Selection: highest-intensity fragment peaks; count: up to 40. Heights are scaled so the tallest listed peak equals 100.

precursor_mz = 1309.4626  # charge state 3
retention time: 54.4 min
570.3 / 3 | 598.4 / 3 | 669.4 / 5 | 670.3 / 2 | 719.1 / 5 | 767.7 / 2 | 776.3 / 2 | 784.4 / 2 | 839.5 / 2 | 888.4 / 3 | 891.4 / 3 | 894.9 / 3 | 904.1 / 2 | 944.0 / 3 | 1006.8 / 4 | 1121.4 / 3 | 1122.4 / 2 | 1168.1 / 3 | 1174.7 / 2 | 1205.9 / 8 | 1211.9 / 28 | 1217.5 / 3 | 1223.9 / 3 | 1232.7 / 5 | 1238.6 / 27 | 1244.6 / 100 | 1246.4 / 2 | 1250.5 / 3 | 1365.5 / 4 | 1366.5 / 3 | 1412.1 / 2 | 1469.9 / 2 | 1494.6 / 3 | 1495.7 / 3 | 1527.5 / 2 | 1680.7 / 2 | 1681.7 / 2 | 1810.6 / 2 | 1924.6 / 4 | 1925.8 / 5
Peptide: (tmt)-GFINDDDDEDEGEEDEGS(ph)DS(ph)GDS(ph)EDDVGHK(tmt)
Confidence: probable, 90%
PTMs: a TMT 6/10/11-plex tag on the N-terminus, phosphorylation on S18, phosphorylation on S20, phosphorylation on S23 and a TMT 6/10/11-plex tag on K30
Elemental formula: C141[13C]8H221N36[15N]2O80P3
Calculated monoisotopic mass: 3925.3815 Da
Error: -4.0 ppm
Intensity explained: 22%
Protein: Transcription elongation factor SPT6 (SUPT6H, Q7KZ85)
Species: Homo sapiens
Observed mass: 3925.366 Da
Marked peaks: 570.3 = y3; 598.4 = y8^2; 669.4 = y4; 670.3 = y4 13C; 767.7 = y11^2; 784.4 = y5; 888.4 = y14-H3PO4^2; 891.4 = b6; 1168.1 = y19-H3PO4^2; 1250.5 = b9; 1365.5 = b10; 1412.1 = y23-H3PO4^2; 1494.6 = b11; 1495.7 = b11 13C; 1527.5 = y25-H3PO4^2; 1680.7 = b13; 1681.7 = b13 13C; 1924.6 = b15; 1925.8 = b15 13C

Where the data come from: The sample under study is from Homo sapiens. Conditions of this sample: strain: HEK293T; material: cells; extract: phosphopeptide enrichment (Fe-NTA); fraction: 2. Proteolytic enzyme: trypsin. Acquisition: CID on Orbitrap Fusion Lumos. MS2 resolution: low (0.5 m/z tolerance).